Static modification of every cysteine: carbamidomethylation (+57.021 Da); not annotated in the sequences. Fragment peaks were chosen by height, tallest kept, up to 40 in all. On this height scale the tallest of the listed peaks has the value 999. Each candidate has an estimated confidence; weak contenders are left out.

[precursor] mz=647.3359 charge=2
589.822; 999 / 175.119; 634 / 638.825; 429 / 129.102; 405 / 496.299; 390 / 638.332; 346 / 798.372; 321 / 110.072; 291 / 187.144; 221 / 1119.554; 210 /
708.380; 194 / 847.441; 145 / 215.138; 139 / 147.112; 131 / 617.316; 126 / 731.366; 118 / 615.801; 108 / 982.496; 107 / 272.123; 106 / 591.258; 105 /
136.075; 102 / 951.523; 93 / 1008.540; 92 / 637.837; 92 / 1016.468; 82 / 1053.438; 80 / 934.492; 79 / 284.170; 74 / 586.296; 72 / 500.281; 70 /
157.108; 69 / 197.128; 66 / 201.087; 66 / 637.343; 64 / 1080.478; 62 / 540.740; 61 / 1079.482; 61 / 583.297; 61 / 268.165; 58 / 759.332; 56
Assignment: DGGLSRPDAIHR
How sure: 99%
Formula: C53H88N20O18
Measured neutral mass: 1292.657 Da
Order not shown by the fragments: G2-R6, P7-D8, A9-I10
Matched peaks: 175.119 = y1+ | 496.299 = y4+ | 708.380 = y6+ | 589.822 = y11++ | 586.296 = b6+ | 798.372 = b8+ | 982.496 = b10+ | 1119.554 = b11+ | 157.108 = y1-H2O+ | 934.492 = y8-NH3+ | 638.332 = precursor-H2O++ | 638.825 = precursor-NH3++ | 110.072 = imm. H

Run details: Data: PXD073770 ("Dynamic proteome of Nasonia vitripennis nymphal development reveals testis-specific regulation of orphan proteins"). Sample from Nasonia vitripennis. Digestion was done with trypsin. Spectra were acquired on Q Exactive HF.